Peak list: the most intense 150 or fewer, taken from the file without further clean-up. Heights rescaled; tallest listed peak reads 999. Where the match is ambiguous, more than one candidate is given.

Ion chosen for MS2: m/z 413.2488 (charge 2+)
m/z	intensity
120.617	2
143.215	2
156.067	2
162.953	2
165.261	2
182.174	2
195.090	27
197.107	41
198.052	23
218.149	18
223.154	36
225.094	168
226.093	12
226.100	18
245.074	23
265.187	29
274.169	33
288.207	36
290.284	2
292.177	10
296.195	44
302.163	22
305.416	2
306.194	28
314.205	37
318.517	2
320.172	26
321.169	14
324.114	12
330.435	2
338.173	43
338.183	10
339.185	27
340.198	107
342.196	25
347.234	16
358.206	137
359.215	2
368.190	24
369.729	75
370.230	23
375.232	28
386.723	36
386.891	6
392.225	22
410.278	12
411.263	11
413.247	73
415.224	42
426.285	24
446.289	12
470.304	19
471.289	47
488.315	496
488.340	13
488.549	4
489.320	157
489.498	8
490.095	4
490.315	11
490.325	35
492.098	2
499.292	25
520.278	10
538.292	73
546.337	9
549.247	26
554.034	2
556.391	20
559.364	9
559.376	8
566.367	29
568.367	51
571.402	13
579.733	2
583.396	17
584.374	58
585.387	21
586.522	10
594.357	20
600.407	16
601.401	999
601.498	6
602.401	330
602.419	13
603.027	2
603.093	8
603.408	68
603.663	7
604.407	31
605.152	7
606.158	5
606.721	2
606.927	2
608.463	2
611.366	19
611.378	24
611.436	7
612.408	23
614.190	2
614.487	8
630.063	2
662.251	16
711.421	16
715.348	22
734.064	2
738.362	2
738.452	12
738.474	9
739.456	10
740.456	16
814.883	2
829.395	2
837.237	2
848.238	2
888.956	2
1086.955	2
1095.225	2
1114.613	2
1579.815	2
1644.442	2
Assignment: SHILSIR (almost certain)
Modifications: none
Molecular formula: C36H64N12O10
Monoisotopic mass: 824.4868 Da
Precursor mass error: -4.6 ppm
Explained intensity: 67%
Bond coverage: 5 of 6
From protein: Lymphocyte antigen 75 (LY75, O60449)
Location: 1284-1290
Species: Homo sapiens
Neutral mass: 824.483 Da
Stretches of unproven order: I6-R7
Fragment assignments: 288.207 = y2+; 375.232 = y3+; 488.315 = y4+; 601.401 = y5+; 738.452 = y6+; 369.729 = y6++; 225.094 = b2+; 338.183 = b3+; 538.292 = b5+; 358.206 = y3-NH3+; 470.304 = y4-H2O+; 471.289 = y4-NH3+; 583.396 = y5-H2O+; 584.374 = y5-NH3+; 320.172 = b3-H2O+; 520.278 = b5-H2O+; 413.247 = prec++; 296.195 = internal ILS-H2O; 314.205 = internal ILS; 226.100 = b2+ M+1; 370.230 = y6++ M+1; 489.320 = y4+ M+1; 602.401 = y5+ M+1; 739.456 = y6+ M+1

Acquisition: The sample under study is from Homo sapiens. Tissue ground under liquid nitrogen, lysed, TCA precipitated, trypsin digested; phosphopeptides enriched by IMAC; nanoElute reversed-phase gradient, timsTOF Pro in PASEF mode. Recorded for this sample: material: esophagogastric junction tissue. Peptides were generated by digestion with trypsin.